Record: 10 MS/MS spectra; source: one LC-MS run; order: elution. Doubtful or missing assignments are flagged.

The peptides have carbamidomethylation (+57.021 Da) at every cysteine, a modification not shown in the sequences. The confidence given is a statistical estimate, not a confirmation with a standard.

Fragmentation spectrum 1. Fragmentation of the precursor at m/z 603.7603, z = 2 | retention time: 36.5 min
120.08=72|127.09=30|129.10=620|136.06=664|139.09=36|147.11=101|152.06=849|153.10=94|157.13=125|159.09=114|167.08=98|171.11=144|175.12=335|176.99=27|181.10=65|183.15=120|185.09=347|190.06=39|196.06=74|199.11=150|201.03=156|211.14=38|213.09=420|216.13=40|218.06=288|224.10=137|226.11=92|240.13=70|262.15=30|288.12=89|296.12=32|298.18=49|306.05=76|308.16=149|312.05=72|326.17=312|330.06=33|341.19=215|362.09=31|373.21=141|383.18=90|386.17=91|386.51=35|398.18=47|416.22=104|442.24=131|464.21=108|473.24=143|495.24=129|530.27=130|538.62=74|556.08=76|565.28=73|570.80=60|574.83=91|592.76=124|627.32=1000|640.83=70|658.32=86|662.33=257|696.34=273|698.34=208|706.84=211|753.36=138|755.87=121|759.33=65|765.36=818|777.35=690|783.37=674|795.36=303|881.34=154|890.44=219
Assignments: [(175.12, "y1 +R"), (262.15, "y2 +S"), (416.22, "y4 +PG"), (473.24, "y5 +G"), (530.27, "y6 +G"), (627.32, "y7 +P"), (881.34, "y9 +SS(+79.97)"), (213.09, "b2 +DP"), (326.17, "b3 +L"), (696.34, "y8-H3PO4"), (783.37, "y9-H3PO4"), (308.16, "b3-H2O"), (185.09, "a2"), (298.18, "a3")]
Best candidate: DPLSS(+79.97)PGGPGSR 0.95
PTMs: phosphorylation on S5; Formula: C46H76N15O21P; Precursor mass error: -1.4 ppm; Share of listed intensity explained: 31%; Source protein: Echinoderm microtubule-associated protein-like 3 (EML3, Q32P44); Protein positions: 194-205; Stretches of unproven order: D1-P2, S4-S5, P9-G10

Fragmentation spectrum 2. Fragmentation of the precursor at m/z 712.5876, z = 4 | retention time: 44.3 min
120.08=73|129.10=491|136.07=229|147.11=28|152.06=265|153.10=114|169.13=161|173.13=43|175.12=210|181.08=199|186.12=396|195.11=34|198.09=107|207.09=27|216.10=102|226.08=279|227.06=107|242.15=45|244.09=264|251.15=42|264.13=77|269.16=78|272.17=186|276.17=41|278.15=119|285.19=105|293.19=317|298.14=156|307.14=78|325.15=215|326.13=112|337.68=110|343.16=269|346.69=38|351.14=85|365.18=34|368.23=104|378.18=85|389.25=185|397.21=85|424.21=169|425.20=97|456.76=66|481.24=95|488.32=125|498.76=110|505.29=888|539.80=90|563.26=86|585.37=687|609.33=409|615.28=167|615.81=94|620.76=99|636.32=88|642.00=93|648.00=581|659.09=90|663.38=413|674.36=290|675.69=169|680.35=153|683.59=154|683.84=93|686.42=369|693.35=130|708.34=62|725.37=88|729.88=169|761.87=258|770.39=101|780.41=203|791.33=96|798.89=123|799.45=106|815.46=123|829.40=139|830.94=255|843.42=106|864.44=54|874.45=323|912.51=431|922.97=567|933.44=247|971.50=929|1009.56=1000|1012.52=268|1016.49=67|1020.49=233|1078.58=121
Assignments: [(175.12, "y1 +R"), (276.17, "y2 +T"), (389.25, "y3 +L"), (488.32, "y4 +V"), (585.37, "y5 +P"), (293.19, "y5²⁺"), (686.42, "y6 +T"), (815.46, "y7 +E"), (912.51, "y8 +P"), (456.76, "y8²⁺"), (1009.56, "y9 +P"), (505.29, "y9²⁺"), (829.40, "y15²⁺"), (1020.49, "y19²⁺"), (244.09, "b2 +QD"), (343.16, "b3 +V"), (186.12, "y3-H2O²⁺"), (1078.58, "y10-H3PO4"), (539.80, "y10-H3PO4²⁺"), (680.35, "y13-H3PO4²⁺"), (729.88, "y14-H3PO4²⁺"), (780.41, "y15-H3PO4²⁺"), (830.94, "y16-H3PO4²⁺"), (874.45, "y17-H3PO4²⁺"), (922.97, "y18-H3PO4²⁺"), (971.50, "y19-H3PO4²⁺"), (226.08, "b2-H2O"), (227.06, "b2-NH3"), (325.15, "b3-H2O"), (326.13, "b3-NH3"), (424.21, "b4-H2O"), (425.20, "b4-NH3"), (481.24, "b5-H2O"), (609.33, "b6-H2O"), (791.33, "b7-NH3"), (216.10, "a2"), (708.34, "precursor-NH3⁴⁺"), (195.11, "internal PP"), (285.19, "internal VGK")]
Best candidate: QDVVGKT(+79.97)PPSTTVGSHS(+79.97)PPETPVLTR 0.95
PTMs: phosphorylation on T7 and phosphorylation on S17; Formula: C116H193N33O46P2; Precursor mass error: -1.4 ppm; Share of listed intensity explained: 59%; Source protein: MYND-type zinc finger-containing chromatin reader ZMYND8 (ZMYND8, Q9ULU4); Protein positions: 740-765; Stretches of unproven order: Q1-D2, V4-T7, P8-T11, T12-S17

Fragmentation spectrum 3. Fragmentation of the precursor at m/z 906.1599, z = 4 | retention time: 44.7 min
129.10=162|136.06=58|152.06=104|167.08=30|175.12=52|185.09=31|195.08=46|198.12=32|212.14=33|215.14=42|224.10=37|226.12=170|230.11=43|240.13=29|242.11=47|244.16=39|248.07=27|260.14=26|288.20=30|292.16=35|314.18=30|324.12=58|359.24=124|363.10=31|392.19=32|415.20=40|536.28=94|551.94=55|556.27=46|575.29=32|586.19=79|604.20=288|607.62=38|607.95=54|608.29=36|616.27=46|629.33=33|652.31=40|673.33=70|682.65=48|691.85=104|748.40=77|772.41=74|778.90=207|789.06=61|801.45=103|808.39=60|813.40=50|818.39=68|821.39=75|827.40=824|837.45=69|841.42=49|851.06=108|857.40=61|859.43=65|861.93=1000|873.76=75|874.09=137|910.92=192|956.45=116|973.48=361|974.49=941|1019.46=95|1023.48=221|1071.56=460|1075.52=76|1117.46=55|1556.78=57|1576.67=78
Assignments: [(175.12, "y1 +R"), (288.20, "y2 +I"), (359.24, "y3 +A"), (837.45, "y7"), (1071.56, "y9 +PH"), (536.28, "y9²⁺"), (1556.78, "y13"), (778.90, "y13²⁺"), (910.92, "y15²⁺ +PS(+79.97)"), (607.62, "y15³⁺"), (1023.48, "y17²⁺ +PQ"), (682.65, "y17³⁺"), (673.33, "b6"), (772.41, "b7 +V"), (859.43, "b8 +S"), (973.48, "b9 +N"), (1576.67, "b15"), (813.40, "y14-H3PO4²⁺"), (861.93, "y15-H3PO4²⁺"), (1075.52, "y19-H3PO4²⁺"), (212.14, "b2-H2O"), (841.42, "b8-H2O"), (956.45, "b9-NH3"), (167.08, "internal PS-H2O"), (185.09, "internal PS"), (198.12, "internal QP-CO"), (224.10, "internal PGS-H2O"), (226.12, "internal QP"), (230.11, "internal TQ"), (242.11, "internal PGS"), (248.07, "internal SC"), (260.14, "internal MK"), (363.10, "internal CSD"), (415.20, "internal PSMV"), (604.20, "internal PGSCSD"), (616.27, "internal PSMVSN"), (607.95, "y15³⁺+i")]
Best candidate: KTQPSMVSNPGSCSDPQPS(+79.97)PEMKPHSYLDAIR 0.90
PTMs: phosphorylation on S19; Formula: C149H238N43O54PS3; Precursor mass error: +0.2 ppm; Share of listed intensity explained: 54%; Source protein: E3 ubiquitin-protein ligase makorin-2 (MKRN2, Q9H000); Protein positions: 121-152; Stretches of unproven order: K1-M6, P10-D15, P16-Q17, P18-S19, P20-K23, P24-H25, S26-D29

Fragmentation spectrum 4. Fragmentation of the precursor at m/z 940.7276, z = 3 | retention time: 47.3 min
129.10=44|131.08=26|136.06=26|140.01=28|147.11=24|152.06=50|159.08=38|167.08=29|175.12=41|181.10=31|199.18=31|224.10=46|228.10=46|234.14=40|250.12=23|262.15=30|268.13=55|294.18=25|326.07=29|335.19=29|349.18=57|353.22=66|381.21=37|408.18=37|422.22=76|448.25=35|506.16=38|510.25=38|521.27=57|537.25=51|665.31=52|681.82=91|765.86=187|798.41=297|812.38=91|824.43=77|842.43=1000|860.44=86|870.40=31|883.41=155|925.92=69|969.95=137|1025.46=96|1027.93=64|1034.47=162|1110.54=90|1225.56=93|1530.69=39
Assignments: [(147.11, "y1 +K"), (234.14, "y2 +S"), (335.19, "y3 +T"), (422.22, "y4 +S"), (537.25, "y5 +D"), (665.31, "y6 +Q"), (812.38, "y7 +F"), (883.41, "y8 +A"), (1110.54, "y10 +NI"), (1225.56, "y11 +D"), (681.82, "y12²⁺ +H"), (1530.69, "y14 +PA"), (765.86, "y14²⁺"), (1027.93, "y19²⁺"), (159.08, "b2 +SA"), (326.07, "b3 +S(+79.97)"), (129.10, "y1-H2O"), (228.10, "b3-H3PO4"), (506.16, "b5-H2O"), (131.08, "a2")]
Best candidate: SAS(+79.97)PTIEAQGTS(+79.97)PAHDNIAFQDSTSK 0.80 / SAS(+79.97)PTIEAQGT(+79.97)SPAHDNIAFQDSTSK 0.10
Too few site-determining ions to place the modification firmly.
Source protein: Inositol 1,4,5-triphosphate receptor associated 2 (IRAG2, Q12912); Protein positions: 129-154

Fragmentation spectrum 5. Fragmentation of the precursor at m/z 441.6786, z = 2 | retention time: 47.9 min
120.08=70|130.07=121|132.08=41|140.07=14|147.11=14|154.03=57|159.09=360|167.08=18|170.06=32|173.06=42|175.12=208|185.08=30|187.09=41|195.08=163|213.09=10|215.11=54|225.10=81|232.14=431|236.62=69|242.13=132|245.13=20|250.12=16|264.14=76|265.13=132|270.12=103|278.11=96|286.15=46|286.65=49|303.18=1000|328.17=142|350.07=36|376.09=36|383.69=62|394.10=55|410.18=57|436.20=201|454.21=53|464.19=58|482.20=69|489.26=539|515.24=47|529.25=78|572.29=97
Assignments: [(175.12, "y1 +R"), (232.14, "y2 +G"), (303.18, "y3 +A"), (489.26, "y4 +W"), (245.13, "y4²⁺"), (213.09, "b2 +(-17.03)-QT"), (394.10, "b3 +T(+79.97)"), (215.11, "y2-NH3"), (286.15, "y3-NH3"), (236.62, "y4-NH3²⁺"), (572.29, "y5-H3PO4"), (286.65, "y5-H3PO4²⁺"), (195.08, "b2-H2O"), (376.09, "b3-H2O"), (482.20, "b4-H3PO4"), (159.09, "imm. W")]
Best candidate: (-17.03)-QTT(+79.97)WAGR 0.85 / (-17.03)-QT(+79.97)TWAGR 0.15
Too few site-determining ions to place the modification firmly.
PTMs: cyclisation to pyroglutamate on the N-terminus and phosphorylation on T3; Formula: C35H52N11O14P; Precursor mass error: -0.7 ppm; Share of listed intensity explained: 63%; Source protein: DENN domain-containing protein 4B (DENND4B, O75064); Protein positions: 940-946; Stretches of unproven order: Q1-T2

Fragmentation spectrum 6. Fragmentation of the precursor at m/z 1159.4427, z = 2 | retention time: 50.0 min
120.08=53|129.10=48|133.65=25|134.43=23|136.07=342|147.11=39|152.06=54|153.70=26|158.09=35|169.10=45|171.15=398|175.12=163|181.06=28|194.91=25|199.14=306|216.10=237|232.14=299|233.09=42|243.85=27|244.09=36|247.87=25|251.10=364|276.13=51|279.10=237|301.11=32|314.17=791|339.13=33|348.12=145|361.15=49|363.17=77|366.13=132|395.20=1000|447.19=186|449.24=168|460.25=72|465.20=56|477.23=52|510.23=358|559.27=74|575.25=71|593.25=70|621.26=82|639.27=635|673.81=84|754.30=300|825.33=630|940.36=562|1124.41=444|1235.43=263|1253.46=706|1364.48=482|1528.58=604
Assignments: [(175.12, "y1 +R"), (232.14, "y2 +G"), (395.20, "y3 +Y"), (510.23, "y4 +D"), (639.27, "y5 +E"), (754.30, "y6 +D"), (825.33, "y7 +A"), (940.36, "y8 +D"), (199.14, "b2 +VV"), (314.17, "b3 +D"), (477.23, "b4 +Y"), (158.09, "y1-NH3"), (621.26, "y5-H2O"), (1124.41, "y10-H3PO4"), (1253.46, "y11-H3PO4"), (1528.58, "y13-H3PO4"), (171.15, "a2"), (449.24, "a4"), (216.10, "internal SQ"), (233.09, "internal YS-H2O"), (251.10, "internal YS"), (276.13, "internal QF"), (279.10, "internal DY"), (348.12, "internal DYS-H2O"), (363.17, "internal SQF"), (366.13, "internal DYS"), (465.20, "internal VDYS"), (120.08, "imm. F"), (136.07, "imm. Y")]
Best candidate: VVDYSQFQES(+79.97)DDADEDYGR 0.99
PTMs: phosphorylation on S10; Formula: C94H133N24O43P; Precursor mass error: +0.5 ppm; Share of listed intensity explained: 84%; Source protein: Nuclear ubiquitous casein and cyclin-dependent kinase substrate 1 (NUCKS1, Q9H1E3); Protein positions: 10-28; Stretches of unproven order: S5-D11

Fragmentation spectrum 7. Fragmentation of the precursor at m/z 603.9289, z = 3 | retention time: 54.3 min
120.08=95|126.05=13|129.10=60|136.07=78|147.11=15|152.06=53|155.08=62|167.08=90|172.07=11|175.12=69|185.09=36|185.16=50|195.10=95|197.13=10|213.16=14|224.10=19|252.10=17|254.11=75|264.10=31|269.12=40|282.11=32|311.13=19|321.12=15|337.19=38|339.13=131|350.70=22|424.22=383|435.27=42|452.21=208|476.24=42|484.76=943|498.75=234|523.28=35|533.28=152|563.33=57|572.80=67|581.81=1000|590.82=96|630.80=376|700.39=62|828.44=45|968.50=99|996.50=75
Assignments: [(175.12, "y1 +R"), (435.27, "y3 +LF"), (563.33, "y4 +Q"), (700.39, "y5 +H"), (350.70, "y5²⁺"), (828.44, "y7 +GA"), (630.80, "y11²⁺"), (968.50, "y9-H3PO4"), (484.76, "y9-H3PO4²⁺"), (533.28, "y10-H3PO4²⁺"), (581.81, "y11-H3PO4²⁺"), (282.11, "b3-H3PO4"), (339.13, "b4-H3PO4"), (452.21, "b5-H3PO4"), (155.08, "internal PG"), (120.08, "imm. F")]
Best candidate: DS(+79.97)PGIPPS(+79.97)AGAHQLFR 0.99
PTMs: phosphorylation on S2 and phosphorylation on S8; Formula: C73H114N22O28P2; Precursor mass error: +0.0 ppm; Share of listed intensity explained: 67%; Source protein: Ribosomal protein S6 kinase alpha-1 (RPS6KA1, Q15418); Protein positions: 362-377; Stretches of unproven order: D1-I5, P6-A9, G10-A11, L14-F15

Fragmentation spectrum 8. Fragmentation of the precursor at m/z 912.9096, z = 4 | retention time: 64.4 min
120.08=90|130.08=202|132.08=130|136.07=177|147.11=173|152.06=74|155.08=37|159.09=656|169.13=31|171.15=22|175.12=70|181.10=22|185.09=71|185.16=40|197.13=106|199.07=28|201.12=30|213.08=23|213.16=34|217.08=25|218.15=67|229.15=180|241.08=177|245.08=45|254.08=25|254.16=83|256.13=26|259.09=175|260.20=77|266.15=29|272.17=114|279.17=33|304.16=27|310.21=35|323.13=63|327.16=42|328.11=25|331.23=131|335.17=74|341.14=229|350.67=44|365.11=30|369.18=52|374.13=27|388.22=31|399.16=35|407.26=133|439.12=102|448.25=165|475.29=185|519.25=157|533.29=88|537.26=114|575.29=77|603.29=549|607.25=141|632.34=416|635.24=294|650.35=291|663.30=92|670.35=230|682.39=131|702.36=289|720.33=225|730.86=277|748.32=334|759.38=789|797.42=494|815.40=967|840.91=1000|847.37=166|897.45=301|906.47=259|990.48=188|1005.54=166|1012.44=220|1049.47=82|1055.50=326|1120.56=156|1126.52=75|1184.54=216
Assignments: [(147.11, "y1 +K"), (218.15, "y2 +A"), (331.23, "y3 +L"), (533.29, "y5 +SD"), (670.35, "y6 +H"), (906.47, "y8 +HV"), (1005.54, "y9 +V"), (1120.56, "y10 +D"), (702.36, "y12²⁺ +PW"), (730.86, "y13²⁺ +G"), (759.38, "y14²⁺ +G"), (840.91, "y15²⁺ +Y"), (897.45, "y16²⁺ +L"), (990.48, "y17²⁺ +W"), (213.16, "b2 +LV"), (201.12, "y2-NH3"), (327.16, "y6-NH3²⁺"), (748.32, "b7-H2O"), (1055.50, "b12-H3PO4"), (1184.54, "b13-H3PO4"), (185.16, "a2"), (155.08, "internal GP"), (241.08, "internal EE-H2O"), (259.09, "internal EE"), (399.16, "internal PWD"), (136.07, "imm. Y"), (159.09, "imm. W")]
Best candidate: LVS(+79.97)ELSGGTGGDEEEEWLYGGPWDVHVHSDLAK 0.70 / LVSELS(+79.97)GGTGGDEEEEWLYGGPWDVHVHSDLAK 0.25
Too few site-determining ions to place the modification firmly.
Source protein: Pre-mRNA 3'-end-processing factor FIP1 (FIP1L1, Q6UN15); Protein positions: 9-41

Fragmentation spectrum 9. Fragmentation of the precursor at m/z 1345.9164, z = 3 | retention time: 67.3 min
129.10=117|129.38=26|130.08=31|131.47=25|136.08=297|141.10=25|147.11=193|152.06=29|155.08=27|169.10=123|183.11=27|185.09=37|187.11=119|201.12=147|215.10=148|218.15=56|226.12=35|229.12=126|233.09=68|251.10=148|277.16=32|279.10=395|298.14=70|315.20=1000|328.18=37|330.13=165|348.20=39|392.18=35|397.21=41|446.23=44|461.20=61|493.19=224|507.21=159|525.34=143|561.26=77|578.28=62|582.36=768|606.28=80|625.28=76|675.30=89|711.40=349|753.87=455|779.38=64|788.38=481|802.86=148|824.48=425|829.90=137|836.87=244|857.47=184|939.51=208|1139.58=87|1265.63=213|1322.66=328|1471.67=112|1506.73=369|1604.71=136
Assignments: [(147.11, "y1 +K"), (218.15, "y2 +A"), (315.20, "y3 +P"), (525.34, "y5 +PL"), (582.36, "y6 +G"), (711.40, "y7 +E"), (824.48, "y8 +I"), (939.51, "y9 +D"), (1139.58, "y11 +EA"), (1604.71, "y16"), (802.86, "y16²⁺"), (279.10, "b2 +YD"), (493.19, "b4 +VD"), (606.28, "b5 +L"), (129.10, "y1-H2O"), (130.08, "y1-NH3"), (201.12, "y2-NH3"), (1265.63, "y13-H3PO4"), (1322.66, "y14-H3PO4"), (1506.73, "y16-H3PO4"), (753.87, "y16-H3PO4²⁺"), (675.30, "b6-H3PO4"), (788.38, "b7-H3PO4"), (251.10, "a2"), (578.28, "a5"), (141.10, "internal PA-CO"), (155.08, "internal GP"), (169.10, "internal PA"), (185.09, "internal SP"), (187.11, "internal DV-CO"), (215.10, "internal DV"), (229.12, "internal DL"), (328.18, "internal VDL"), (330.13, "internal DVD"), (397.21, "internal IEGP"), (136.08, "imm. Y")]
Best candidate: YDVDLS(+79.97)LTTQDTEHDMVISTSPSGGS(+79.97)EADIEGPLPAK 0.25 / YDVDLSLTTQDTEHDMVIS(+79.97)TSPSGGS(+79.97)EADIEGPLPAK 0.20 / YDVDLSLTT(+79.97)QDTEHDMVISTSPSGGS(+79.97)EADIEGPLPAK 0.10 / YDVDLSLTTQDT(+79.97)EHDMVISTSPSGGS(+79.97)EADIEGPLPAK 0.10
Too few site-determining ions to place the modification firmly.

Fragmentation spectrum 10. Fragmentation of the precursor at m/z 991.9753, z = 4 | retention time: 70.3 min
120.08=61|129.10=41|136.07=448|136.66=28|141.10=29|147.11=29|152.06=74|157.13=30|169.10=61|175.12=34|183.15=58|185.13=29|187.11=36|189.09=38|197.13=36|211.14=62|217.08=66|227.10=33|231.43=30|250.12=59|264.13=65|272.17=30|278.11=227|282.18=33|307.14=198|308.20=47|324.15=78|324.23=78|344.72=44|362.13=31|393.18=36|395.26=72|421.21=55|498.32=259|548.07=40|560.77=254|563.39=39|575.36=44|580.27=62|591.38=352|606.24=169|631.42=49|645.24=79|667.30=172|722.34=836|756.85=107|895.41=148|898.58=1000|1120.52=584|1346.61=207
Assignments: [(147.11, "y1 +K"), (307.14, "y2 +C"), (580.27, "y5 +SSV"), (667.30, "y6 +S"), (895.41, "y8 +DL"), (1120.52, "y10 +PQ"), (560.77, "y10²⁺"), (1346.61, "y12 +PE"), (722.34, "y13²⁺ +P"), (169.10, "b2 +AP"), (591.38, "b6"), (898.58, "b9 +PPL"), (129.10, "y1-H2O"), (756.85, "y14-H3PO4²⁺"), (141.10, "a2"), (563.39, "a6"), (183.15, "internal PL-CO"), (187.11, "internal SV"), (189.09, "internal ES-CO"), (197.13, "internal PV"), (211.14, "internal PL"), (217.08, "internal ES"), (227.10, "internal PE"), (308.20, "internal LPP"), (324.15, "internal PPE"), (324.23, "internal PLL"), (421.21, "internal PPPE"), (645.24, "internal PESSED")]
Best candidate: APVPLLPPLPPPPPEPESSEDPTS(+79.97)PPEPQDLSSSVCK 0.85
PTMs: phosphorylation on S24; Formula: C173H271N40O62PS; Precursor mass error: -0.5 ppm; Share of listed intensity explained: 72%; Source protein: Methyl-CpG-binding protein 2 (MECP2, P51608); Protein positions: 378-414; Stretches of unproven order: A1-P2, V3-L6, P7-L9, P10-S24, P26-E27, P28-Q29, D30-L31, S33-V35

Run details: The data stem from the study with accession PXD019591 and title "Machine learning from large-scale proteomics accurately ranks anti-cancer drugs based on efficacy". The sample under study is from Homo sapiens. Experimental condition: material: cancer cell line. The peptides come from proteins digested with trypsin. Mass spectrometer used: Q Exactive Plus.